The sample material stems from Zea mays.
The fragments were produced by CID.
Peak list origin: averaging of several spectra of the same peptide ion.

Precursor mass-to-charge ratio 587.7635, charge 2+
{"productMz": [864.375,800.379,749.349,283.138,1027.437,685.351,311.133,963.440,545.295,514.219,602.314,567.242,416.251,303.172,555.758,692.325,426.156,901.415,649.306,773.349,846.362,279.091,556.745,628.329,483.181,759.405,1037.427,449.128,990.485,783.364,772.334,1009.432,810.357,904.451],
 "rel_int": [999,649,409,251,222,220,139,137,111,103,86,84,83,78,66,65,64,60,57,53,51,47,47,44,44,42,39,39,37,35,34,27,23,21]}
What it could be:
1. FYDGM(ox)EIQR - 99%
Mods: oxidation on M5 | Chemical formula: C51H75N13O17S | Bonds covered: 7 of 8 | Order not shown by the fragments: Q8-R9
Ion assignments:
int YD	279.091
a2	283.138
y2	303.172
b2	311.133
y3	416.251
b3	426.156
int DGM(ox)E	449.128
b4	483.181
y8++	514.219
y4	545.295
precursor-CH4SO++	555.758
y5-CH4SO	628.329
y6-CH4SO	685.351
y5	692.325
y6	749.349
y7-CH4SO	800.379
y7-H2O	846.362
y7	864.375
y8-CH4SO	963.440
y8-H2O	1009.432
y8	1027.437